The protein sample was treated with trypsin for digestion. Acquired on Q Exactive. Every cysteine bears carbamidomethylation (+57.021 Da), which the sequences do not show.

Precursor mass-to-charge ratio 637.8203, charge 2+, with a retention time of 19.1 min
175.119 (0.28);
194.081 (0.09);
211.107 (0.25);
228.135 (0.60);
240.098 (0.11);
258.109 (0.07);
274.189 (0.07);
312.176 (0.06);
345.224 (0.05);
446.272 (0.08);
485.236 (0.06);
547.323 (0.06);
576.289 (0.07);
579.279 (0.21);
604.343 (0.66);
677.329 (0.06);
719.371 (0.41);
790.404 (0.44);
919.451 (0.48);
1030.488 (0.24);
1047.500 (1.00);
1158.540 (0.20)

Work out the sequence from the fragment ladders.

The 2+ precursor ion, m/z 637.8203, has neutral mass 1273.626 Da.

Here is the y series, read from the C-terminus and starting from water plus a proton (19.018):
y1 175.119: +156.101 = R
y2 274.189: +99.070 = V
y3 345.224: +71.035 = A
y4 446.272: +101.048 = T
y5 547.323: +101.051 = T
y6 604.343: +57.020 = G
y7 719.371: +115.028 = D
y8 790.404: +71.033 = A
y9 919.451: +129.047 = E
y10 1047.500: +128.049 = Q
Beyond the last y ion, up to the whole peptide (MH+): 227.13 = a gap that fits A + R, or L/I + N, or Q + V (order open)

b fragments, read from the N-terminus, starting with one proton (1.007):
b2 228.135: +227.128 = a gap that fits A + R, or L/I + N, or Q + V (order open)
b4 485.236: +257.101 = a gap that fits A + W, or C(+57.02) + P, or E + Q (order open)

From these steps alone: <227.128>QEADGTTAVR.

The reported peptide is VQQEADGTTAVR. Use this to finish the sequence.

Gap 227.128 -> VQ (227.127)
The peptide's calculated mass is 1273.626 Da.

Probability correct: 99%
Peak assignments: 1047.500 = y10; 604.343 = y6; 228.135 = b2; 919.451 = y9; 790.404 = y8; 719.371 = y7; 175.119 = y1; 211.107 = b2-NH3; 1030.488 = y10-NH3; 579.279 = y11-H2O^2+; 1158.540 = y11-NH3; 240.098 = internal-QE-H2O; 446.272 = y4; 258.109 = internal-QE; 274.189 = y2; 547.323 = y5; 485.236 = b4; 345.224 = y3